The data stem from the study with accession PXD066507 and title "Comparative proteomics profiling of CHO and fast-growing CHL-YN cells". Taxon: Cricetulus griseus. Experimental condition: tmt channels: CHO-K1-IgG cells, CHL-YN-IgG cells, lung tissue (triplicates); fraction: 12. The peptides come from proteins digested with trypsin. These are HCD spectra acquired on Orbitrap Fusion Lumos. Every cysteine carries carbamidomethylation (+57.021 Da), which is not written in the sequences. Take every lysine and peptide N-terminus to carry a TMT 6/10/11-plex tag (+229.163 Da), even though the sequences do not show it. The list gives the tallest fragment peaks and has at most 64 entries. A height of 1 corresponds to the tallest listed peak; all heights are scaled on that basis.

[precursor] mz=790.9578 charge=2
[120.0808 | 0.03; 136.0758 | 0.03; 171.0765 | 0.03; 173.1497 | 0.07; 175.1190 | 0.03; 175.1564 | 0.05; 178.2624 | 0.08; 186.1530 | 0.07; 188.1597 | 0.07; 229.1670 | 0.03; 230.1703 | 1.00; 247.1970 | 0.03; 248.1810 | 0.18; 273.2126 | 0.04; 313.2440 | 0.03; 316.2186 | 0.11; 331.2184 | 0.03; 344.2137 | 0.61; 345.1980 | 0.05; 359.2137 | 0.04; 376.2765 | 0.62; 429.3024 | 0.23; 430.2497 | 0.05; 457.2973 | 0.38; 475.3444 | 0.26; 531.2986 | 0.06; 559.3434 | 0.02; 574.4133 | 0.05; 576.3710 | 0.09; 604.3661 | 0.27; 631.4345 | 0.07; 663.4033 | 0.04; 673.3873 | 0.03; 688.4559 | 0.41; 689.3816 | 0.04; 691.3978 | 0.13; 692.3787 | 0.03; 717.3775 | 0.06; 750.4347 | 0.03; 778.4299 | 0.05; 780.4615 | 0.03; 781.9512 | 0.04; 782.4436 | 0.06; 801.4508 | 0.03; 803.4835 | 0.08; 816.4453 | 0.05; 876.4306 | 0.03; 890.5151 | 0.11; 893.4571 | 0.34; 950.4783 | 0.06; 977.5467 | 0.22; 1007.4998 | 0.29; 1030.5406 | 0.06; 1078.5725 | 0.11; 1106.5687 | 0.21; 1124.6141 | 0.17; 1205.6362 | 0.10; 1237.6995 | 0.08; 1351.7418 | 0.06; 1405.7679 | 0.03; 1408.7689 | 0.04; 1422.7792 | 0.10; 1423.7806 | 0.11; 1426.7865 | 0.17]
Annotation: [(376.2765, "y1 +K"), (475.3444, "y2 +V"), (574.4133, "y3 +V"), (631.4345, "y4 +G"), (688.4559, "y5 +G"), (803.4835, "y6 +N[+0.9840]"), (890.5151, "y7 +S"), (977.5467, "y8 +S"), (1124.6141, "y9 +F"), (1237.6995, "y10 +L"), (344.2137, "b1 +N"), (457.2973, "b2 +L"), (604.3661, "b3 +F"), (691.3978, "b4 +S"), (778.4299, "b5 +S"), (893.4571, "b6 +N[+0.9840]"), (950.4783, "b7 +G"), (1007.4998, "b8 +G"), (1106.5687, "b9 +V"), (1205.6362, "b10 +V"), (673.3873, "b4-18"), (876.4306, "b6-17"), (316.2186, "a1"), (429.3024, "a2"), (576.3710, "a3"), (663.4033, "a4"), (750.4347, "a5"), (1078.5725, "a9"), (781.9512, "precursor-18(2+)"), (782.4436, "precursor-17(2+)"), (120.0808, "imm F"), (230.1703, "whole tag")]
Rank 1: NLFSSN[+0.9840]GGVVK - 0.99
Modifications: deamidation on N6 | Precursor mass error: +2.2 ppm | Cleavages seen: 10 of 10 | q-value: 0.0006 | Residues whose order the peaks leave open: none